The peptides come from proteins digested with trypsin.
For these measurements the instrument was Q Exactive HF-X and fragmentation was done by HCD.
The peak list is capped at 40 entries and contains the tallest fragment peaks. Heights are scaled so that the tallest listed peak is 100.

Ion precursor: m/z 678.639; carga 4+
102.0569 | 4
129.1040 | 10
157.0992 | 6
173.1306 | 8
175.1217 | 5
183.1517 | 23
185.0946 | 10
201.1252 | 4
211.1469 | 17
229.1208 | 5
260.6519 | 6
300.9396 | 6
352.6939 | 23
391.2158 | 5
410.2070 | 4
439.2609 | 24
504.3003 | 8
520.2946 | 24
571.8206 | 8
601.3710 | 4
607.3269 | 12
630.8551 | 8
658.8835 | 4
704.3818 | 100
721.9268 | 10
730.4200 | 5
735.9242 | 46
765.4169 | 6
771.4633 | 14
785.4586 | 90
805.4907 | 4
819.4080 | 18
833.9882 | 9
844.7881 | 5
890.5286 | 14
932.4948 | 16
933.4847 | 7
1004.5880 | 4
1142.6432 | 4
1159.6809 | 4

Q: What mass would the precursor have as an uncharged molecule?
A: 2710.527 Da, obtained as 4 × (m/z − 1.00728).

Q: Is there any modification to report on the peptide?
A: Modifications to report: none.

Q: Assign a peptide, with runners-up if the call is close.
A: GPVHLNFPLREPLVPILDPSPFTR
Estimated probability: 0.99
Alternative assignments: none

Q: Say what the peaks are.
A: E immonium = 102.06; int. PS-CO = 157.10; y1 = 175.12; int. PL-CO = 183.15; int. PS = 185.09; int. LD-CO = 201.13; int. PL = 211.15; int. LD = 229.12; y4^2 = 260.65; y6^2 = 352.69; b4 = 391.22; y7^2 = 410.21; int. EPLV = 439.26; b5 = 504.30; y4 = 520.29; y10^2 = 571.82; y5 = 607.33; b11^2 = 630.86; y6 = 704.38; b13^2 = 735.92; b7 = 765.42; b14^2 = 785.46; y7 = 819.41; b15^2 = 833.99; b16^2 = 890.53; y8 = 932.49; b18^2 = 1004.59; y10 = 1142.64

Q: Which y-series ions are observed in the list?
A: y1, y4, y5, y6, y7, y8 and y10.

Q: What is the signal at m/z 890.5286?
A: The identity of the m/z 890.5286 peak is b16^2: the first 16 residues (GPVHLNFPLREPLVPI), charge 2+.

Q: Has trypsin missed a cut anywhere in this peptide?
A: It contains 1, located after R10.

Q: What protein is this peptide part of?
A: 2-succinyl-5-enolpyruvyl-6-hydroxy-3-cyclohexene-1-carboxylate synthase (menD, A0AAW9JUB2, Carnobacterium maltaromaticum), residues 167 to 190.